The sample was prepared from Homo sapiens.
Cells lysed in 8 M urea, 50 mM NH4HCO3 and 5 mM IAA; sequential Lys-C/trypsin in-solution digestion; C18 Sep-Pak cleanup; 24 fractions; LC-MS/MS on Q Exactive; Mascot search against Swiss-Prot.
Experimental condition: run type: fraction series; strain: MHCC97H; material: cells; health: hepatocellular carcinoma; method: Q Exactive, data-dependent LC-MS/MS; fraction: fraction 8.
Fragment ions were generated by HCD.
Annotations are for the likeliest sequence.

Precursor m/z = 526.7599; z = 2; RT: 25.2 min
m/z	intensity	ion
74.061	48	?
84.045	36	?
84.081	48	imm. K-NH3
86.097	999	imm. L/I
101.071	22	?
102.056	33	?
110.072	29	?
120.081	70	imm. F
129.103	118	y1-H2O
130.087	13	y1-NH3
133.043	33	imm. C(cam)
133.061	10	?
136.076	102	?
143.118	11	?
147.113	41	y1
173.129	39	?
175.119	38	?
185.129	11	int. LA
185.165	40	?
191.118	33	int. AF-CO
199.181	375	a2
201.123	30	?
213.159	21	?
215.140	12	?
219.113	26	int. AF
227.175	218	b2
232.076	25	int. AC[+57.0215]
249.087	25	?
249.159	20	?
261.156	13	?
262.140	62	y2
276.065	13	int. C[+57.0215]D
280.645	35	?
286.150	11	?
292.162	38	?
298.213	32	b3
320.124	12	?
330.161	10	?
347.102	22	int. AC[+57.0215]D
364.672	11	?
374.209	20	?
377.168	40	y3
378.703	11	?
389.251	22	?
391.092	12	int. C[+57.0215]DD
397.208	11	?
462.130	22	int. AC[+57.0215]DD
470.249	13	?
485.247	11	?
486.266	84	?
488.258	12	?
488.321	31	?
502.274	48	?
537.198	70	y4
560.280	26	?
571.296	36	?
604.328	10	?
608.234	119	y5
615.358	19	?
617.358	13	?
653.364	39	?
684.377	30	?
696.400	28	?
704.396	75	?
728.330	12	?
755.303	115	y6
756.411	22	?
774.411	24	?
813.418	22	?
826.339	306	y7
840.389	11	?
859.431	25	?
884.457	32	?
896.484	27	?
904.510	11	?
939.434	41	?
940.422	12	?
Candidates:
1. LLAFAC[+57.0215]DDK: 0.99
Modifications: carbamidomethylation on C6
Formula: C46H73N11O15S
Calculated mass: 1051.5008 Da
Intensity explained: 66%
Backbone bonds with an ion: 7 of 8
Protein match: THO complex subunit 3 (THOC3, Q96J01)
Position in protein: 321-329
Organism: Homo sapiens